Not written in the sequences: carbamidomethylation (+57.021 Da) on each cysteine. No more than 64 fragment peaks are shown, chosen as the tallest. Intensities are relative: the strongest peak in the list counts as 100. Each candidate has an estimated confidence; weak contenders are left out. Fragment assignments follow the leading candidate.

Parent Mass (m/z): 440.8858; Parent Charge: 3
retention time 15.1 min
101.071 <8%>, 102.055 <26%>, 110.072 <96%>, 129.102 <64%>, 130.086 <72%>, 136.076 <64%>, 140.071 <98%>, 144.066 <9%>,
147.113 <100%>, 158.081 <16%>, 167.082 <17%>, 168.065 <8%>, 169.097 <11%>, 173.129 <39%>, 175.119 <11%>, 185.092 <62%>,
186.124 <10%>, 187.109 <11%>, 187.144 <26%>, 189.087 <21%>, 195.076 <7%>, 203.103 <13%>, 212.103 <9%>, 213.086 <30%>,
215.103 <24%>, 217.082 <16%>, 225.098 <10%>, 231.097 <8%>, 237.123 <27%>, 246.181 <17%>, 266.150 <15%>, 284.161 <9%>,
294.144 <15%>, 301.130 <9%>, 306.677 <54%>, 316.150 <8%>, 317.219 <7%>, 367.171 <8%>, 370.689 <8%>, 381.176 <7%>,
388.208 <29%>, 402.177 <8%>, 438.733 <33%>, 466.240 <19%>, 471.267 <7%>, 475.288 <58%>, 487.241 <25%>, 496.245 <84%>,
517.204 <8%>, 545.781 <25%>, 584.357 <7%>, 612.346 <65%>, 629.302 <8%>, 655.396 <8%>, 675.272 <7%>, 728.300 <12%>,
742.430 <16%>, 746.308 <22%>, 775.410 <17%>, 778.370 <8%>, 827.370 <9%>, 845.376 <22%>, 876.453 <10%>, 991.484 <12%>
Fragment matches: 147.113 y1, 246.181 y2, 317.219 y3, 475.288 y5, 612.346 y6, 306.677 y6++, 775.410 y7, 388.208 y7++, 876.453 y8, 438.733 y8++, 991.484 y9, 496.245 y9++, 545.781 y10++, 231.097 b2, 129.102 y1-H2O, 130.086 y1-NH3, 487.241 y9-H2O++, 213.086 b2-H2O, 102.055 a1, 203.103 a2, 187.109 int. VD-CO, 189.087 int. DT-CO, 215.103 int. VD, 217.082 int. DT, 301.130 int. YH, 316.150 int. TVD, 367.171 int. HGTA, 402.177 int. TYH, 517.204 int. DTYH, 110.072 imm. H, 136.076 imm. Y
Candidates, best first: {"ETVDTYHGTAVK": "confident, 99%"}
PTMs: none | Mass error: -0.1 ppm | Share of listed intensity explained: 64% | Bond coverage: 9 of 11 | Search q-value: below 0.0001 | From protein: prolyl oligopeptidase (MXAN_3129, Q1D7P1) | Measured neutral mass: 1319.636 Da | Stretches of unproven order: E1-T2, G8-T9

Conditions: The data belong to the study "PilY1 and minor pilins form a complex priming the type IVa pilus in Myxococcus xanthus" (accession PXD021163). organism=Myxococcus xanthus DK 1622. Sample details: strain: DK1622 derivative. The protein sample was treated with trypsin for digestion. The mass spectrometer used for acquisition was Q Exactive.